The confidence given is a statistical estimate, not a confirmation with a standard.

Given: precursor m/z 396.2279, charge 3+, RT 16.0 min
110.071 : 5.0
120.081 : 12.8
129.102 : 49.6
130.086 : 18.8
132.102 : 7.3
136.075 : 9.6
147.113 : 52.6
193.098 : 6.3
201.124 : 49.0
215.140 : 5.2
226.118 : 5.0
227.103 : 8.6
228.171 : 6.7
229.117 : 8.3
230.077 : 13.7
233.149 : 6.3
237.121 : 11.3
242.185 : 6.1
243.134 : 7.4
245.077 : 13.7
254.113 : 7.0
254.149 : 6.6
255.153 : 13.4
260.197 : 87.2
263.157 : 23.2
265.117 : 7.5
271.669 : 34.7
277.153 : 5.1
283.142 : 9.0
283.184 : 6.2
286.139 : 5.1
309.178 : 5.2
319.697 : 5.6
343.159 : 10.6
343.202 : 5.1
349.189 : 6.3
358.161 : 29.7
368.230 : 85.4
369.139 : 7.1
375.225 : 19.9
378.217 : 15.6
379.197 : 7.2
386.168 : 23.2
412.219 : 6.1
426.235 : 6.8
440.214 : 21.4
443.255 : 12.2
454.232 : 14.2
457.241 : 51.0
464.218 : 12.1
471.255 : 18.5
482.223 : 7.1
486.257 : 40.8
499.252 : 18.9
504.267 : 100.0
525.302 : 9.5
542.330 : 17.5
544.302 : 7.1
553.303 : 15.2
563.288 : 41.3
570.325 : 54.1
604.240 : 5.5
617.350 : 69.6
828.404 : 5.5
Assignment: VKDNIIEDIK
Confidence: very high, 99%
Not ruled out: none close
Molecular formula: C52H91N13O18 | Mass error: +1.2 ppm | Bonds covered: 8 of 9 | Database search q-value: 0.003 | Measured neutral mass: 1185.662 Da
Fragment ions:
129.102: y1-H2O+
130.086: y1-NH3+
147.113: y1+
201.124: int(DI-CO)
215.140: int(IE-CO)
228.171: b2+
229.117: int(DI)
230.077: int(DN)
242.185: y2-H2O+
243.134: int(IE)
245.077: int(ED)
260.197: y2+
277.153: b5-NH3++
309.178: y5++
343.159: int(DNI)
358.161: int(IED)
375.225: y3+
440.214: b4-NH3+
457.241: b4+
471.255: y8-H2O++
486.257: y4-H2O+
504.267: y4+
542.330: a5+
544.302: y9++
553.303: b5-NH3+
570.325: b5+
617.350: y5+

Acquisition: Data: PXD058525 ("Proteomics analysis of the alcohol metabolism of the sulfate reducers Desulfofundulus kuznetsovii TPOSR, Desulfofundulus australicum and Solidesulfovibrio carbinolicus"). The sample: organism: Desulfofundulus kuznetsovii; strain: TPOSR; material: cells; genotype: wild type; treatment: electron donor: butanol; dose: 5 mM; medium: sulfate basal medium with cobalt and vitamin B12; time: mid-exponential phase; setting: 55 °C. Proteolysis was carried out with trypsin. Recorded with HCD fragmentation (instrument: Orbitrap Exploris 480).